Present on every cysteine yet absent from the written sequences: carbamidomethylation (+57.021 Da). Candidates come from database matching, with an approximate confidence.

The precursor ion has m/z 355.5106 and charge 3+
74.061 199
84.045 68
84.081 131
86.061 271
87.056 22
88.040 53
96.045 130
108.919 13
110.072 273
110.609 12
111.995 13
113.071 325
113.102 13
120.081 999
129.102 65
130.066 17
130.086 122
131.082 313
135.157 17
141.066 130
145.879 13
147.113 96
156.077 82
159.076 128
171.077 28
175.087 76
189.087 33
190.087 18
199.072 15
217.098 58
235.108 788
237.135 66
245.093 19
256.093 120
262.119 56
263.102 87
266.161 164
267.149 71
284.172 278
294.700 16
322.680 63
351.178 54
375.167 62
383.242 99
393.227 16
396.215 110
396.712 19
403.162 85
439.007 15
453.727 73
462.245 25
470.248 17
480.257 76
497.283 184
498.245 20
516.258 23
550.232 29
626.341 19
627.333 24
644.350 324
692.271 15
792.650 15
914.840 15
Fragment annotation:
74.061: y1++
84.081: K-NH3 immonium
87.056: N immonium
88.040: D immonium
110.072: H immonium
120.081: F immonium
129.102: y1-H2O
130.086: y1-NH3
131.082: a2
141.066: b2-H2O
147.113: y1
159.076: b2
235.108: DF-CO internal
237.135: VH internal
256.093: b3-H2O
262.119: FN internal
263.102: DF internal
266.161: y2-H2O
284.172: y2
322.680: y5++
351.178: NVH internal
383.242: y3
396.215: y6++
403.162: b4-H2O
453.727: y7++
480.257: y4-NH3
497.283: y4
498.245: FNVH internal
550.232: b5-H2O
644.350: y5
ID: GTDFFNVHK
Confidence in the match: 99%
Calculated mass: 1063.5087 Da
Error: +1.2 ppm
Intensity explained: 77%
Backbone bonds with an ion: 7 of 8
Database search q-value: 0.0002
Order not shown by the fragments: G1-T2

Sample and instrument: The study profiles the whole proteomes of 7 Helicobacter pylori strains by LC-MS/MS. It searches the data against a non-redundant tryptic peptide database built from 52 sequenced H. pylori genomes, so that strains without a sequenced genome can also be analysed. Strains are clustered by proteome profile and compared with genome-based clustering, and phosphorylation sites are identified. Sample details: organism: Helicobacter pylori. The enzyme used for digestion was trypsin.